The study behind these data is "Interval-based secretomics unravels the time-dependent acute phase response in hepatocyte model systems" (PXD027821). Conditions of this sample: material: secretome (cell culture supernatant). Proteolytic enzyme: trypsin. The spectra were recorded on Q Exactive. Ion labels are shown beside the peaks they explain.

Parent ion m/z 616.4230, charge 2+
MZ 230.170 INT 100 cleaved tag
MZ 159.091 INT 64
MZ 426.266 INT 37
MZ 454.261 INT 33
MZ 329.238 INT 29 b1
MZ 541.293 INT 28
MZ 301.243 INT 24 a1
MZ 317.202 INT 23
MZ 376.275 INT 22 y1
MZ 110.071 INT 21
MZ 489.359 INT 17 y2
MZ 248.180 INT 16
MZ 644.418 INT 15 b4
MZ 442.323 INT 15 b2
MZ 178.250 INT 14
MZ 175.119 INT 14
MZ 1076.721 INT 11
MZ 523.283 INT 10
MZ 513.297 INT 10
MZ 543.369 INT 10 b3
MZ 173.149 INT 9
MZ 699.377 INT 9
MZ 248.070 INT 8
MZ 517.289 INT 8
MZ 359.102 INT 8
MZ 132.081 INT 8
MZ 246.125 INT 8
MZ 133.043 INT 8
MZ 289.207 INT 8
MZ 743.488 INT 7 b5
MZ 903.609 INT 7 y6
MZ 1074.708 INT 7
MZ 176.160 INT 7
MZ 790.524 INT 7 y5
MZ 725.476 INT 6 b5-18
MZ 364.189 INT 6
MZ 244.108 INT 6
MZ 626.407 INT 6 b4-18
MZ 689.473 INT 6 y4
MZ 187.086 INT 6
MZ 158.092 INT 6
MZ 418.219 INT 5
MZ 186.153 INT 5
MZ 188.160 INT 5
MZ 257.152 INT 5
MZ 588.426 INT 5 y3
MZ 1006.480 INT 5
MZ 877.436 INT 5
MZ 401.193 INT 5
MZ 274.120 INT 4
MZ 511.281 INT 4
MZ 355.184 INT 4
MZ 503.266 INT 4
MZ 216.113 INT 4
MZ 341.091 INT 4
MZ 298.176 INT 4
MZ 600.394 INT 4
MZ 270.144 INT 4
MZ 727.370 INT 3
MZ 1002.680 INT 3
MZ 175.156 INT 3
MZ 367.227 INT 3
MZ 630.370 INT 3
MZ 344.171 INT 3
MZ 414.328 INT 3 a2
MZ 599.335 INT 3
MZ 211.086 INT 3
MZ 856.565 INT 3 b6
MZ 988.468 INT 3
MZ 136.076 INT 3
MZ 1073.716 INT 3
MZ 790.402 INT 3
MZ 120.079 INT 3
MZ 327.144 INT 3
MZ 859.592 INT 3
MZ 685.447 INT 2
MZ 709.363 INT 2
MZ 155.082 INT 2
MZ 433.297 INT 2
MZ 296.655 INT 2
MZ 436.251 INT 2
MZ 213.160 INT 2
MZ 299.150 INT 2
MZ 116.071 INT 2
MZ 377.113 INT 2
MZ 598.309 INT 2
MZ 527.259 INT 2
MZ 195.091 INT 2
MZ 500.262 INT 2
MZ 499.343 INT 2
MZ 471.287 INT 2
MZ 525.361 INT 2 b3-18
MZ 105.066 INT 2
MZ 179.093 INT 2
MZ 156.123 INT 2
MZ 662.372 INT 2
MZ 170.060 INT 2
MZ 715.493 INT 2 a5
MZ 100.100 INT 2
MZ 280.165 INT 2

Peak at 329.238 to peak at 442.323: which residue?
Spacing 113.085 -> leucine or isoleucine (L/I), residue mass 113.084.

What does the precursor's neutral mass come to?
In daltons, 1230.831, from (m/z − 1.00728) × 2.

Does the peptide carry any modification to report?
Yes, list a TMT 6/10/11-plex tag on the N-terminus and a TMT 6/10/11-plex tag on K7.

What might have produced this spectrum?
  (+229.16)-VITTVLK(+229.16), 0.99

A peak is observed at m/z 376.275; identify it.
The identity of the m/z 376.275 peak is y1: the last residue (K), charge 1+.

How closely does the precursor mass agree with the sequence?
Error in ppm: -0.2 (calculated m/z 616.4231).

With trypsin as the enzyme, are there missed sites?
None.

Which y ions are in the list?
y1, y2, y3, y4, y5 and y6.